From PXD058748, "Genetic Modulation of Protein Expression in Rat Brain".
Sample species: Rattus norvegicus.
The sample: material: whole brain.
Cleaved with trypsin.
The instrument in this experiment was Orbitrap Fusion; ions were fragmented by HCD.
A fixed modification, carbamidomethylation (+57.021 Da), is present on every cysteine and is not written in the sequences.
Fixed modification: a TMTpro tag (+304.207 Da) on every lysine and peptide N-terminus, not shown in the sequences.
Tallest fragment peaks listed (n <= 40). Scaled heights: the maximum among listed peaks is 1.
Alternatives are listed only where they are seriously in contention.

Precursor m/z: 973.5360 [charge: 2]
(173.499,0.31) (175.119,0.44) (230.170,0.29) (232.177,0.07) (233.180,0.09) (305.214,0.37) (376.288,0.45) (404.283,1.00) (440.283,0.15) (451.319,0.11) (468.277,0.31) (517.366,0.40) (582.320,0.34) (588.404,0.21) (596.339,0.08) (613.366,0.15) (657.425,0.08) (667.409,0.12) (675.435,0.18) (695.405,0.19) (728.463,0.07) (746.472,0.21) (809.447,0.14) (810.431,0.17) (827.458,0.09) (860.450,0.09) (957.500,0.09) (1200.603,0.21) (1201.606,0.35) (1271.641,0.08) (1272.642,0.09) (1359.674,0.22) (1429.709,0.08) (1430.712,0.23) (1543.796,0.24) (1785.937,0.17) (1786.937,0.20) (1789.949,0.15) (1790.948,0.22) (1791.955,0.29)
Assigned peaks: {"y1+": 175.119, "y5+": 613.366, "y11+": 1200.603, "y12+": 1271.641, "y14+": 1429.709, "b1+": 404.283, "b2+": 517.366, "b3+": 588.404, "b4+": 675.435, "b5+": 746.472, "y5-NH3+": 596.339, "b4-H2O+": 657.425, "b5-H2O+": 728.463, "a1+": 376.288, "cleaved tag": 305.214, "y12+ 13C": 1272.642}
Interpretation: VIASAPSGMSQPLLDR (good, 90%)
Elemental formula: C78[13C]7H145N21[15N]2O26S | Calculated mass: 1945.0627 Da | Precursor mass error: -2.7 ppm | Share of listed intensity explained: 47% | Cleavages seen: 7 of 15 | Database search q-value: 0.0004 | Organism: Rattus norvegicus | Neutral mass: 1945.057 Da | Order not shown by the fragments: P6-Q11, P12-D15